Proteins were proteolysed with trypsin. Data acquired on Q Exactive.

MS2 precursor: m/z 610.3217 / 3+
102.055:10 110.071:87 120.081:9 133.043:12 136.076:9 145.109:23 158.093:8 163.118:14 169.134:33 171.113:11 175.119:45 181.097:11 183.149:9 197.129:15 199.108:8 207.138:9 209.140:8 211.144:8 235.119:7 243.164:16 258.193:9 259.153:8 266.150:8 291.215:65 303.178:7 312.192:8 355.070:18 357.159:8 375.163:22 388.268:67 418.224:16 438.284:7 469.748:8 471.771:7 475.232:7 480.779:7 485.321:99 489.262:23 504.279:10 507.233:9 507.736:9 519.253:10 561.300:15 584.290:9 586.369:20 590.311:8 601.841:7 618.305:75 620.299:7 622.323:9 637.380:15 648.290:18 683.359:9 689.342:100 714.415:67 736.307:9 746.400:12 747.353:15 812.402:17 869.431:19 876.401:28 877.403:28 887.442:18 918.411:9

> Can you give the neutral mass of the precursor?
The neutral mass is 1827.943 Da, from (m/z − 1.00728) × 3.

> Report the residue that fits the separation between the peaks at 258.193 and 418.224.
With a residue mass of 160.031, cysteine (C) with carbamidomethylation matches the gap of 160.031.

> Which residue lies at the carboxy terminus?
Lysine, K.

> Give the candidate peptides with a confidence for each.
1) [iTRAQ4plex]-LC[Carbamidomethyl]AEAPTPVC[Carbamidomethyl]TPPK[iTRAQ4plex]	99%

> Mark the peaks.
102.055 = imm(E), 133.043 = imm(C(cam)), 145.109 = cleaved tag, 169.134 = int(PV-CO), 171.113 = int(PT-CO), 181.097 = int(PT-H2O), 197.129 = int(PV), 199.108 = int(PT), 243.164 = y3++, 258.193 = b1, 291.215 = y1, 357.159 = int(PVC[Carbamidomethyl]), 388.268 = y2, 418.224 = b2, 485.321 = y3, 489.262 = b3, 586.369 = y4, 590.311 = a4, 618.305 = b4, 689.342 = b5, 746.400 = y5, 869.431 = b7-H2O, 887.442 = b7

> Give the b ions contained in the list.
b1, b2, b3, b4, b5 and b7.

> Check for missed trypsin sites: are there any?
None.

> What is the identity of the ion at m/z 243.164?
The peak at m/z 243.164 is the ion y3++, which here means the last 3 residues (PPK), charge 2+.